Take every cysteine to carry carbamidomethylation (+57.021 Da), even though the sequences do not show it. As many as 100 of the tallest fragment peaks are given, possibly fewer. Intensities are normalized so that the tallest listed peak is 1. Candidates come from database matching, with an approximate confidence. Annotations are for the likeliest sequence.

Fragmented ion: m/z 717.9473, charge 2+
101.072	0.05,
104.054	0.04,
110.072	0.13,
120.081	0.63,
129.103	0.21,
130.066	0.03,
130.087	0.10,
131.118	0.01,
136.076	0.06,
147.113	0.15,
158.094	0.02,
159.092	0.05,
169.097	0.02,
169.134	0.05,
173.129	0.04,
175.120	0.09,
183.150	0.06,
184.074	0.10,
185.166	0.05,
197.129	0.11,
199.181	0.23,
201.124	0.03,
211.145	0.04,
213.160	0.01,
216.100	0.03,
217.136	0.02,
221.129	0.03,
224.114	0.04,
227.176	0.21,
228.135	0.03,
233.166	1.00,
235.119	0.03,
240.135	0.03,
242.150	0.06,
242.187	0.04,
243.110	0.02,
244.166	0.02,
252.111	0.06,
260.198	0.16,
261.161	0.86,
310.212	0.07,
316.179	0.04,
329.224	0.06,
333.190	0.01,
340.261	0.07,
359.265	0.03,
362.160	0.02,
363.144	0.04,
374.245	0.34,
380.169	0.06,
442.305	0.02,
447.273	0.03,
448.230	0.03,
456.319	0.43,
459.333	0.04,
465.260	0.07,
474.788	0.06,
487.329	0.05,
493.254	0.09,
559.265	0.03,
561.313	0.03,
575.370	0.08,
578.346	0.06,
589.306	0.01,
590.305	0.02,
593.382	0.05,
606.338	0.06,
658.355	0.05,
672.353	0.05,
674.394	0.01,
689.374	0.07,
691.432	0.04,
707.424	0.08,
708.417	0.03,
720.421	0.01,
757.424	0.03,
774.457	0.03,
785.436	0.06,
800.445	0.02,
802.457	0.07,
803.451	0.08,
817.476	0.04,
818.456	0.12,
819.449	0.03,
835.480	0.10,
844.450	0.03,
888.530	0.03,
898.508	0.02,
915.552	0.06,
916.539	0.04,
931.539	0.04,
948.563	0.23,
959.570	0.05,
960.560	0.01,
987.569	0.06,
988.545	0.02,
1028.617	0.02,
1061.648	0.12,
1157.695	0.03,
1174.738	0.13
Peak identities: y1 +K at 147.113; y2 +L at 260.198; y3 +V at 359.265; y4 +P at 456.319; y5 +H at 593.382; y6 +N at 707.424; y7 +Q at 835.480; y8 +L at 948.563; y8++ at 474.788; y9 +L at 1061.648; y10 +L at 1174.738; b2 +FI at 261.161; b3 +L at 374.245; b4 +L at 487.329; y1-H2O at 129.103; y1-NH3 at 130.087; y2-H2O at 242.187; y7-NH3 at 818.456; y8-NH3 at 931.539; b10-H2O at 1157.695; a2 at 233.166; a4 at 459.333; int. PV-CO at 169.134; int. VL-CO at 185.166; int. PV at 197.129; int. IL-CO at 199.181; int. VL at 213.160; int. NH-CO at 224.114; int. IL at 227.176; int. HP at 235.119; int. LQ at 242.150; int. QN at 243.110; int. NH at 252.111; int. PVL at 310.212; int. ILL at 340.261; int. QNH at 380.169; int. HPVL at 447.273; int. NHPV at 448.230; int. LQNH at 493.254; Q immonium at 101.072; H immonium at 110.072; F immonium at 120.081
First choice: FILLLQNHPVLK (prob. 99%)
Modifications: none
Chemical formula: C70H115N17O15
Precursor neutral mass: 1433.880 Da

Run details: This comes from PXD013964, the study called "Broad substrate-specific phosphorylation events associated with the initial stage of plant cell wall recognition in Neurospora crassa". The sample material stems from Neurospora crassa. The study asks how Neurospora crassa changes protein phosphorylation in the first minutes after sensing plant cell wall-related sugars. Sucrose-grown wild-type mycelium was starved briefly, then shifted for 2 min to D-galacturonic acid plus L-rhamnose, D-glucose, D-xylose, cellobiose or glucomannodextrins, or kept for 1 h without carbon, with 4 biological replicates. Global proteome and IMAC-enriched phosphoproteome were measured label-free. Sample conditions: strain: FGSC 2489; genotype: wild type; medium: Vogel's salts, pre-grown on 2% sucrose; treatment: D-xylose; dose: 2 mM; time: 2 minute. Enzyme: trypsin. For these measurements the instrument was Q Exactive.